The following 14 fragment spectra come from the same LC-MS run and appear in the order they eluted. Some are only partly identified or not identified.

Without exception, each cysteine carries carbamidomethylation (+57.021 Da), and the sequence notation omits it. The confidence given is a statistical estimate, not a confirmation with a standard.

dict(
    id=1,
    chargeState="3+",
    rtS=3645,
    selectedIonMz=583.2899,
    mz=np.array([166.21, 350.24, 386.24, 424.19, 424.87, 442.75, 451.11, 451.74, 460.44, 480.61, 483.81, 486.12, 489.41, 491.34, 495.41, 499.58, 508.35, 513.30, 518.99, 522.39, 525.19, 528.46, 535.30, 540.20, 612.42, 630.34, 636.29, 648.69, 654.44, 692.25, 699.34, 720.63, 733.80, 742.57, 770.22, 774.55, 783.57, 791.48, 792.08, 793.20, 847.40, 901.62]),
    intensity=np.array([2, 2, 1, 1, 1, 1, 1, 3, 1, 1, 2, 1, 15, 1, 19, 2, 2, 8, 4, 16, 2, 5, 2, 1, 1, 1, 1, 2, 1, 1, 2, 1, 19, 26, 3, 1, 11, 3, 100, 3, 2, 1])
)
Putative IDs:
1. DAAKNQAAMNPRNTVF | confident, 99%
Precursor error: +0.4 ppm; Intensity explained: 75%
Assignments: b14-H2O^3+ or y8^2+ = 489.41; b14^3+ = 495.41; b10^2+ = 508.35; b15-H2O^3+ = 522.39; y9^2+ = 525.19; b15^3+ = 528.46; b14-NH3^2+ or b14-H2O^2+ = 733.80; b14^2+ = 742.57; b8 = 770.22; b15^2+ = 792.08

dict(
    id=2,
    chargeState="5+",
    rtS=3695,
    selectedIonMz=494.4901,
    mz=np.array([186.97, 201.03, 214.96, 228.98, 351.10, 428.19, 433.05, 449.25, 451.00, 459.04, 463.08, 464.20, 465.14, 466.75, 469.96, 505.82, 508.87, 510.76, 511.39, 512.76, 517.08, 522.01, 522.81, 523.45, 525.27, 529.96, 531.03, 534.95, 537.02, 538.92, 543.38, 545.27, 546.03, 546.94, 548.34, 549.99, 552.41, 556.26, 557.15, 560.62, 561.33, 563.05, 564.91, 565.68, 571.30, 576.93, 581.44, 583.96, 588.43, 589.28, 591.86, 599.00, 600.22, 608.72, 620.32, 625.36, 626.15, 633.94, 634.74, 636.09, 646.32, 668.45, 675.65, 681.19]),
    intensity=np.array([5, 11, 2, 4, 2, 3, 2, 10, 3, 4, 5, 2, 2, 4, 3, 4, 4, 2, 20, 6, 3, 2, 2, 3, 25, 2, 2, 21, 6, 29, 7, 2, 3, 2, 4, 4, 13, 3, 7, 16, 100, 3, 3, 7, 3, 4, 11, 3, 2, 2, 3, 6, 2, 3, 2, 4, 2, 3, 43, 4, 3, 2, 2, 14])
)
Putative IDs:
1. DLAQHYLLKANITALRRTRKS | probable, 90%
Precursor error: +0.2 ppm; Intensity explained: 17%
Assignments: a2 = 201.03; b4 = 428.19; y15^3+ = 581.44; b11^2+ = 634.74; y17^3+ = 681.19

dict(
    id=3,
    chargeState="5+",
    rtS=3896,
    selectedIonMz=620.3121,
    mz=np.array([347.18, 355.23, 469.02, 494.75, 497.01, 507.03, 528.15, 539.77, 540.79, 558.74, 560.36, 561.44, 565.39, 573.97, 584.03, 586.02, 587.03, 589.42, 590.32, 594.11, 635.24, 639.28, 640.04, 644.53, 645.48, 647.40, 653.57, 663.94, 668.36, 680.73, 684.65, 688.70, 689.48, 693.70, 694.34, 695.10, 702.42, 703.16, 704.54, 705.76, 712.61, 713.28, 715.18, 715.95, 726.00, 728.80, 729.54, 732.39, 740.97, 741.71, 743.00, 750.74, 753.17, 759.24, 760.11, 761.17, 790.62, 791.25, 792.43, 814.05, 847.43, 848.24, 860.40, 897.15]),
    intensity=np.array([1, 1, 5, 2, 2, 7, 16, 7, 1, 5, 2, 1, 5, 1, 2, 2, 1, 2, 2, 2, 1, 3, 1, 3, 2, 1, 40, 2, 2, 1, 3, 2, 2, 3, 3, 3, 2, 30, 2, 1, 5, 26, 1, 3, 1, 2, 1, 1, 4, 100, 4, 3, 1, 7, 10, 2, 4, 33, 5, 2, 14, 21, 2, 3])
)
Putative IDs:
1. DACVKTCEAGNVVIVGGGDTATVAKKYGKE | probable, 90%
Precursor error: +0.7 ppm; Intensity explained: 57%
Assignments: b12^2+ = 653.57; b13^2+ = 703.16; y14^2+ = 713.28; y15^2+ = 741.71; y16^2+ = 791.25; y17^2+ = 847.43; y18^2+ = 897.15

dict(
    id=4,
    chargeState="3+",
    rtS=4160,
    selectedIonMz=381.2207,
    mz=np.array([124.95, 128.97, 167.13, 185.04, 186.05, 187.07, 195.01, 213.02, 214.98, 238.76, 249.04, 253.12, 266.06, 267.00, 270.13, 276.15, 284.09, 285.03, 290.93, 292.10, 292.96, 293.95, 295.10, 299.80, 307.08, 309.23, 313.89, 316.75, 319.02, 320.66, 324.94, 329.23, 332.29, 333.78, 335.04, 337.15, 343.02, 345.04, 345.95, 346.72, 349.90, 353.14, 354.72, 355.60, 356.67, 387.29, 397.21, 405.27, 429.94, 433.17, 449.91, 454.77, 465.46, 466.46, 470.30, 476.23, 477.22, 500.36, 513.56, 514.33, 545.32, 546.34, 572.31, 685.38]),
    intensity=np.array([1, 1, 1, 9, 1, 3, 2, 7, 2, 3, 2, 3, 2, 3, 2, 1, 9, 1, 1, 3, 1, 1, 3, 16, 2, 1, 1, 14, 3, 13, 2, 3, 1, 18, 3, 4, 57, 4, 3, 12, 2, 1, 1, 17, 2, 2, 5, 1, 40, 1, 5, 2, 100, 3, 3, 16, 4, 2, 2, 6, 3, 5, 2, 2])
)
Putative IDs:
1. DPALLRPGRF | probable, 95%
Precursor error: -0.1 ppm; Intensity explained: 63%
Assignments: a2 = 185.04; b2 = 213.02; b3-H2O = 266.06; b3 = 284.09; y5^2+ = 316.75; b6^2+ = 333.78; y9^3+ = 343.02; b4 = 397.21; y7^2+ = 429.94; y8^2+ = 465.46; y4 = 476.23; y4 13C = 477.22

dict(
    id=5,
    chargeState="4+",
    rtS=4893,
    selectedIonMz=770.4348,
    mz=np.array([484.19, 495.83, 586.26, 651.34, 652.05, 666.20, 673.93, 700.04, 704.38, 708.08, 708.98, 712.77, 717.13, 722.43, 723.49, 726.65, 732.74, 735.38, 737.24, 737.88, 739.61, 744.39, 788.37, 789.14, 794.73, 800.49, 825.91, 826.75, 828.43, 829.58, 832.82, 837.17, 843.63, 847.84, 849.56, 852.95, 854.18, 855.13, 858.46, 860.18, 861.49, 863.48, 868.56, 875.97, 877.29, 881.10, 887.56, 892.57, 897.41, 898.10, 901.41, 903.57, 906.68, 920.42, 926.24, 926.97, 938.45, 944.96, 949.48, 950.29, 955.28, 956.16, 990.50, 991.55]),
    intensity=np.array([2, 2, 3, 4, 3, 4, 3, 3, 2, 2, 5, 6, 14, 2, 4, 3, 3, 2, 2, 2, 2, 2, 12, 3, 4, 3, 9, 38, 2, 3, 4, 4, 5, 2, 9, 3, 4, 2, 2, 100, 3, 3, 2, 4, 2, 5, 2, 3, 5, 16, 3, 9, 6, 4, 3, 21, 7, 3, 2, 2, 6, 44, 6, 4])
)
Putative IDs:
1. DVSSITNAPEILGGRVKTLHPAVHGGILAR | confident, 99%
Precursor error: +0.1 ppm; Intensity explained: 35%
Assignments: b7 = 717.13; b8 = 788.37; y25^3+ = 860.18; y27^3+ = 926.97; y10 = 990.50; y10 13C = 991.55

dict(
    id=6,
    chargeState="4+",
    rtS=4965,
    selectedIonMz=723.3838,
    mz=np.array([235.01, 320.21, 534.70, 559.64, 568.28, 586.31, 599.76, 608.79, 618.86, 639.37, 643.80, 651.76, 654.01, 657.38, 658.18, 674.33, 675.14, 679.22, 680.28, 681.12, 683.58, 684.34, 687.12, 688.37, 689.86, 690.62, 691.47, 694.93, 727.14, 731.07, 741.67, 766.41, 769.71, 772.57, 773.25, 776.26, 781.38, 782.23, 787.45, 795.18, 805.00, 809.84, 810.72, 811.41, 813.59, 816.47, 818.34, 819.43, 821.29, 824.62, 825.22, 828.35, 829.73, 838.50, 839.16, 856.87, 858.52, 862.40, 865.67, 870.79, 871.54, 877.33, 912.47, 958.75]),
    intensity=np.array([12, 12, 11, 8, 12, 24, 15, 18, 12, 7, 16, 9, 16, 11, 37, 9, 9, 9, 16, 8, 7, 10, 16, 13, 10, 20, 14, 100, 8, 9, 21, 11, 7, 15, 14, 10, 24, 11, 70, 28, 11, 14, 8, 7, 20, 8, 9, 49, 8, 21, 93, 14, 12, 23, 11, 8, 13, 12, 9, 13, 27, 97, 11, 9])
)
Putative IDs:
1. DFGVLHRNEFSGALSGLTRVRRFQQ | confident, 99%
Precursor error: -1.7 ppm; Intensity explained: 24%
Assignments: a2 = 235.01; b3 = 320.21; b12^2+ = 680.28; y12^2+ = 731.07; y13^2+ = 766.41; b14^2+ = 772.57; y20^3+ = 787.45; y14^2+ = 795.18; y21^3+ or b7 = 825.22; y15^2+ = 838.50

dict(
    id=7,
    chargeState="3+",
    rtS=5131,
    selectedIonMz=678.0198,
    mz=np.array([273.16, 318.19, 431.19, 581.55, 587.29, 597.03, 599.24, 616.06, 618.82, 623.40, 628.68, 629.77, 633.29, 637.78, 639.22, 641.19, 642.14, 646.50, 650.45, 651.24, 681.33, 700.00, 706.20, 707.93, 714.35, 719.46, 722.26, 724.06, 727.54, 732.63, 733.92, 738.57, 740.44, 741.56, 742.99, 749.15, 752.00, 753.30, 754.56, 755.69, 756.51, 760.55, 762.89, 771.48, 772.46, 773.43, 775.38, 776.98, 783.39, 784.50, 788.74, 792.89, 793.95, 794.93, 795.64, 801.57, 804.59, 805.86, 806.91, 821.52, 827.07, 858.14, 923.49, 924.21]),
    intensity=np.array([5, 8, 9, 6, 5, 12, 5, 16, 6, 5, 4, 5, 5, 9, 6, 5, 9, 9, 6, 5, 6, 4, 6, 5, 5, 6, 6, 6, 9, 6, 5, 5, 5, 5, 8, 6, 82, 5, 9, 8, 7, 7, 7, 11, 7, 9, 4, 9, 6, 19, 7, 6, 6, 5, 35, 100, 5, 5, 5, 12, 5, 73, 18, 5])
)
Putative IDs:
1. DAMIVPGSGLVKKM[+15.9949]AEAEGL | probable, 90%
Precursor error: -0.2 ppm; Intensity explained: 42%
Assignments: b4 = 431.19; y15^2+ = 752.00; b8 = 771.48; b8 13C = 772.46; y16^2+ = 801.57; y17^2+ or b17^2+ = 858.14; y18^2+ or b10-H2O = 923.49

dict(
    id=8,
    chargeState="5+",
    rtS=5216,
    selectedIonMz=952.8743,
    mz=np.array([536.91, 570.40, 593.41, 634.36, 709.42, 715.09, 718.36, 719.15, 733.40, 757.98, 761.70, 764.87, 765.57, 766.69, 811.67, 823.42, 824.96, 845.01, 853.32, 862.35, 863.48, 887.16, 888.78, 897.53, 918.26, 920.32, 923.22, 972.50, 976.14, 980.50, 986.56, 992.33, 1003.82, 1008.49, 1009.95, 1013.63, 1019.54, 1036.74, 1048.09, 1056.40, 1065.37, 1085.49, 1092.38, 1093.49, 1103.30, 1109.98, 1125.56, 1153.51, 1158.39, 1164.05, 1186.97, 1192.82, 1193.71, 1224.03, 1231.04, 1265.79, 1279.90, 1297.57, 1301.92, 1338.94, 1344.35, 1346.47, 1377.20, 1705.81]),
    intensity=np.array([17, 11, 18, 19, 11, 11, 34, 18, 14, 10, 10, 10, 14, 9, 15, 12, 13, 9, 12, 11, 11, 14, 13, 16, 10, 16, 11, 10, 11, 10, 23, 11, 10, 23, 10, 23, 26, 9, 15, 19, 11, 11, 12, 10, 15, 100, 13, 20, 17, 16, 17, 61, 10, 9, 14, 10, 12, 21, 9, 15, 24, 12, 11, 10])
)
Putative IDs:
1. DTVKKHSEFISYPIQLVVTREVEKEVPEEEETEEVKNEED | probable, 90%
Precursor error: +2.3 ppm; Intensity explained: 25%
Assignments: b9^2+ = 536.91; b10^2+ = 593.41; y5 = 634.36; b6 = 709.42; b12^2+ = 718.36; y6 = 733.40; b14^2+ = 823.42; y7 = 862.35; a8 = 897.53; y9 = 1092.38; y9 13C = 1093.49; y30^3+ = 1192.82; y22^2+ = 1338.94; y14 or b29^2+ = 1705.81

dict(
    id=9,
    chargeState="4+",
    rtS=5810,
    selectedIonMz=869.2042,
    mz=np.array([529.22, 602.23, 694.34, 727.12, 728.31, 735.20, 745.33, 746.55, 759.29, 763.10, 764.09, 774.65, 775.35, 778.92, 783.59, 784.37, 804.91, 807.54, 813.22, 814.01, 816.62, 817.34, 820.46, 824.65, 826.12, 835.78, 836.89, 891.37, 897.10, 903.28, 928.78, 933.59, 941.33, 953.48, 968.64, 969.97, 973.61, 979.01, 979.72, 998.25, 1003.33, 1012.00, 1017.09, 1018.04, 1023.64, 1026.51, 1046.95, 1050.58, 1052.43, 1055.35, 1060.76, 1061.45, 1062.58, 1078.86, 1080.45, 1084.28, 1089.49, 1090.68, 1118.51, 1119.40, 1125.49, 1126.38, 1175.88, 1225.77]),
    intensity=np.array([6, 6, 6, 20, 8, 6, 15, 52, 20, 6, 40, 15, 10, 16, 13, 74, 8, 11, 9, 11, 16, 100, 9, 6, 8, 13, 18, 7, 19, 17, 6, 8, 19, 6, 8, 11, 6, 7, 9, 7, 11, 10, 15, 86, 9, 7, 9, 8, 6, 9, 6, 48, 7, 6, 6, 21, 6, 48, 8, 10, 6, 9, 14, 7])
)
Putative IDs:
1. DTKAITPEQAKLYRHLTIVGLVGSIDNDMSST | probable, 90%
Precursor error: +0.1 ppm; Intensity explained: 8%
Assignments: b5 = 529.22; b20^3+ = 746.55; b16^2+ = 933.59; y10 = 1026.51; y20^2+ = 1089.49; y11 = 1125.49

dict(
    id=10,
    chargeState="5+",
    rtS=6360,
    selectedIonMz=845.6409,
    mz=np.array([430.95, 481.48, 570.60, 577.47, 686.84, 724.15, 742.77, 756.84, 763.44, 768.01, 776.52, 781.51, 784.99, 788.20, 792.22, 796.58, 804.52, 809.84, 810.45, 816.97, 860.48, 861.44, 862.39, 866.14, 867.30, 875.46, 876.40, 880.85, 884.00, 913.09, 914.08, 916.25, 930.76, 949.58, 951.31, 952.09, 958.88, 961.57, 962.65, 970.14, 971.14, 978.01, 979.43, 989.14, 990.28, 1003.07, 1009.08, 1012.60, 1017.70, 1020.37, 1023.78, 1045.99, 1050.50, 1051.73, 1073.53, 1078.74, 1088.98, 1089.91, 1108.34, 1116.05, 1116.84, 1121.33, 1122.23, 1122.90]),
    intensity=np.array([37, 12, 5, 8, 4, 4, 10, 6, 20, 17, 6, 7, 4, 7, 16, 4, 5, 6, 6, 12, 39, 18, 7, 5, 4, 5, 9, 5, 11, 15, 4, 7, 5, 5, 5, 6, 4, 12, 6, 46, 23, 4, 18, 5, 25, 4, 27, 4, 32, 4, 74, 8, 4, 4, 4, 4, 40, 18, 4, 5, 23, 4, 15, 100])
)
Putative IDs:
1. DALHEHAEKLNLIATYGRHLLNLIDDTPVTPGEARPAY | probable, 90%
Precursor error: -1.9 ppm; Intensity explained: 24%
Assignments: y8^2+ = 430.95; y9^2+ = 481.48; y5 = 577.47; y7 = 763.44; y8 = 860.48; y8 13C = 861.44; b24^3+ = 913.09; y9 = 961.57; y9 13C = 962.65; b29^3+ = 1088.98

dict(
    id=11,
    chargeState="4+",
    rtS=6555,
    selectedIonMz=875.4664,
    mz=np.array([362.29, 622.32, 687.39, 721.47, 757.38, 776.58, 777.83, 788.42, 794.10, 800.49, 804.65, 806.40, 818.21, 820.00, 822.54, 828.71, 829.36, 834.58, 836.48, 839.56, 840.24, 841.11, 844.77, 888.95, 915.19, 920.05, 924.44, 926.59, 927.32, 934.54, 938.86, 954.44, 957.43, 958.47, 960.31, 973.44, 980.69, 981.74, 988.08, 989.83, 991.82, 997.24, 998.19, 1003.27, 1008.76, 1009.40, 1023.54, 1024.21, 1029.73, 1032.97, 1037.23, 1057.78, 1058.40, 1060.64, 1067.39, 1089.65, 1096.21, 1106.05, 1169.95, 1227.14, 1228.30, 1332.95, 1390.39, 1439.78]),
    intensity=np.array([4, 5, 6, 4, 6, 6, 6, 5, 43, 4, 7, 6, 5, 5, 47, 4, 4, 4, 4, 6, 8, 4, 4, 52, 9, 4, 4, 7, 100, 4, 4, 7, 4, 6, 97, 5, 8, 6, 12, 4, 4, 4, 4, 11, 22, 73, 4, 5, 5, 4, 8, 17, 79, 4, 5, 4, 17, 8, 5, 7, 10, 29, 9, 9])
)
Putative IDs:
1. DVLFM[+15.9949]VDPIDEYAVTQLKEFEGKKLVNITK | probable, 90%
Precursor error: -0.1 ppm; Intensity explained: 39%
Assignments: b5 = 622.32; y6 = 687.39; b6 = 721.47; b7 = 836.48; y23^3+ = 888.95; b16^2+ = 927.32; y25^3+ = 960.31; y17^2+ = 988.08; b26^3+ or y26^3+ = 1008.76; y18^2+ = 1023.54; y19-H2O^2+ = 1096.21; y20^2+ = 1169.95; y21^2+ = 1227.14; y25^2+ = 1439.78

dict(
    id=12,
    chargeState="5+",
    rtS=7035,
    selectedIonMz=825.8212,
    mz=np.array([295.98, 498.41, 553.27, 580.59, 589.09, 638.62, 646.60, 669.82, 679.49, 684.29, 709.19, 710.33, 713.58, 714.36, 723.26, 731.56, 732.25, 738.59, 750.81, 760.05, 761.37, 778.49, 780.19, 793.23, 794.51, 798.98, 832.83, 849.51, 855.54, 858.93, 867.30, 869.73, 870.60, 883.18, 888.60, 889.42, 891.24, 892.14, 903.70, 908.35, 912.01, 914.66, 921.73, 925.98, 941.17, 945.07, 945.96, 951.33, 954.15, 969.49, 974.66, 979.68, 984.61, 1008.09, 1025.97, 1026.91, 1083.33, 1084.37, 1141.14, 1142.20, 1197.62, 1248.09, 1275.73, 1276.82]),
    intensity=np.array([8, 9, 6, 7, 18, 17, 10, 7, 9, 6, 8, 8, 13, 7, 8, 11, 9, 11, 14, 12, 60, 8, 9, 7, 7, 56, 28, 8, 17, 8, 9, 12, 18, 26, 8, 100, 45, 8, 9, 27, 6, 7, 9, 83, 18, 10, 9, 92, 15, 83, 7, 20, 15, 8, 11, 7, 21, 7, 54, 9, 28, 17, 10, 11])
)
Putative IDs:
1. DPTIAPIRGALAVWGLTIDDLGVASFHGTSTKANEKNEC | probable, 90%
Precursor error: +1.4 ppm; Intensity explained: 19%
Assignments: b3-H2O = 295.98; b5 = 498.41; b11^2+ = 553.27; b12^2+ = 589.09; b13^2+ = 638.62; y12^2+ = 669.82; y5 = 679.49; y19^3+ = 684.29; b14^2+ = 731.56; y13^2+ = 738.59; b15^2+ = 760.05; y6 = 793.23; y15^2+ = 855.54; b17^2+ = 867.30; y16^2+ = 891.24; y19^2+ = 1025.97; y20^2+ = 1083.33; b13 = 1275.73

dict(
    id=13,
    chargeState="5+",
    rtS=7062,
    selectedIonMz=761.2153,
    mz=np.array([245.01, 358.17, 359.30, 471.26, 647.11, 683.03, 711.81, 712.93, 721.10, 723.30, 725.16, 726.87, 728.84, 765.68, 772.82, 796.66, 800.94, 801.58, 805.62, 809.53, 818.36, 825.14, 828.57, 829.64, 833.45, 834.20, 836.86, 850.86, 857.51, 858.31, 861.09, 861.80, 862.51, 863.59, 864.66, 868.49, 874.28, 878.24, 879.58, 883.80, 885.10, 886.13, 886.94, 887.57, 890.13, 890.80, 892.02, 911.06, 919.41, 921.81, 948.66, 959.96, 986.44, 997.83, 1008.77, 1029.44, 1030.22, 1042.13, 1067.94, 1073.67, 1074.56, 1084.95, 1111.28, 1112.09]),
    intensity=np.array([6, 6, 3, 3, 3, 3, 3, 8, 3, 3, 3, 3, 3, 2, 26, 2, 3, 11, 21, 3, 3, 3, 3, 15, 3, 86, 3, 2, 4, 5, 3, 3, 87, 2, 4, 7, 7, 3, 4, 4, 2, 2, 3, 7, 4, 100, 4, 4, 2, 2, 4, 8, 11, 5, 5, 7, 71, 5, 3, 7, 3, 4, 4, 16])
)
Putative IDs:
1. DELINM[+15.9949]PIGSLSGGWKMKLALTRAMFKNPDILLL | unlikely, 35%
2. DELINMPIGSLSGGWKM[+15.9949]KLALTRAMFKNPDILLL | unlikely, 35%
3. DELINMPIGSLSGGWKMKLALTRAM[+15.9949]FKNPDILLL | unlikely, 15%
These differ only in where the modification sits.
Assignments (first sequence): y20^3+ = 801.58; y23-H2O^3+ = 862.51; b26^3+ = 959.96

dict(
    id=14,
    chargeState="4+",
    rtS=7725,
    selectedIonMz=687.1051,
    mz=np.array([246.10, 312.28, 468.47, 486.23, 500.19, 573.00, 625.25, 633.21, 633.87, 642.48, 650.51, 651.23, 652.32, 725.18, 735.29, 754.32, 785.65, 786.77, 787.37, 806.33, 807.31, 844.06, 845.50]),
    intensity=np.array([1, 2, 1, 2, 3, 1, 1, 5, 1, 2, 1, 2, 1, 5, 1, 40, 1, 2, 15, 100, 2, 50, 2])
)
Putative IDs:
1. DTLGVSTFVEKVEEVLGYKFEEAR | probable, 90%
Precursor error: +0.2 ppm; Intensity explained: 93%
Assignments: b3-H2O = 312.28; y8^2+ = 500.19; y5-H2O = 633.21; y16^3+ = 642.48; y5 = 651.23; y5 13C = 652.32; y18^3+ = 725.18; y19^3+ = 754.32; y20^3+ = 787.37; y21^3+ = 806.33; y22^3+ = 844.06

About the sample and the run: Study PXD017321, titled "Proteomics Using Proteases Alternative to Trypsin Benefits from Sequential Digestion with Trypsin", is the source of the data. Organism: Schizosaccharomyces pombe OY26. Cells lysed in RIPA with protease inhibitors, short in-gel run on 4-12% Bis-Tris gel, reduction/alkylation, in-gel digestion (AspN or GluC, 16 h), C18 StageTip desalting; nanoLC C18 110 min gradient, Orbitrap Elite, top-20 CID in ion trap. Sample conditions: strain: oy26; material: whole cell lysate; extract: in-gel digest with AspN. Digestion: Asp-N. The mass spectrometer used was LTQ Orbitrap Elite, with CID as the fragmentation method. Fragment tolerance: 0.5 m/z.